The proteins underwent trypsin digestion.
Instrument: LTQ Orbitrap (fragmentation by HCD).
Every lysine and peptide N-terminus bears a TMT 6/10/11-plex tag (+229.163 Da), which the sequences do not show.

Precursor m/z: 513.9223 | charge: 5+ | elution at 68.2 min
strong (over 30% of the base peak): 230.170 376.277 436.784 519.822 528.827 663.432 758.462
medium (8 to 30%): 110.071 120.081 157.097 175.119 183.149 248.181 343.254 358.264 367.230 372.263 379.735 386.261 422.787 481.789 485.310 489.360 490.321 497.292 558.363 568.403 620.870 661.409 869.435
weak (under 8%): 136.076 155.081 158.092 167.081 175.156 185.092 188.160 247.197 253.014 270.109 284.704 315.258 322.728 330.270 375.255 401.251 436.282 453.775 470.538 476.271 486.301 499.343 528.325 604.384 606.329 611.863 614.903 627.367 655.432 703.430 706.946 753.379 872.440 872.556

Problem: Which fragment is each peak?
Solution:
155.081 int(PG)
157.097 int(GV)
167.081 int(PS-H2O)
185.092 int(PS)
230.170 whole tag
270.109 int(PGD)
322.728 b2++
358.264 y1-H2O
372.263 b3++
376.277 y1
379.735 y5++
436.784 b4++
485.310 b5++
489.360 y2
519.822 b6-H2O++
528.827 b6++
558.363 y6++
568.403 int(PIK)
604.384 y3
611.863 b8-H2O++
614.903 y7++
620.870 b8++
627.367 int(KPGD)
655.432 int(SPIK)
661.409 y4
663.432 y8++
706.946 y9++
758.462 y5
872.556 b4

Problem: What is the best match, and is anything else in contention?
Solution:
#1 KGVEPSPSPIKPGDIK	confident, 99%

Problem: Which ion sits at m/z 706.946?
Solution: m/z 706.946 is y9++: the last 9 residues (SPIKPGDIK), charge 2+.

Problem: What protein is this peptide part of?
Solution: Ubiquitin recognition factor in ER-associated degradation protein 1 (UFD1, Q92890), residues 240 to 255.

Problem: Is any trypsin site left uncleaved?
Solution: Count: 1. Location: after K1.

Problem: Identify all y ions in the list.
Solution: y1, y2, y3, y4, y5, y6, y7, y8 and y9.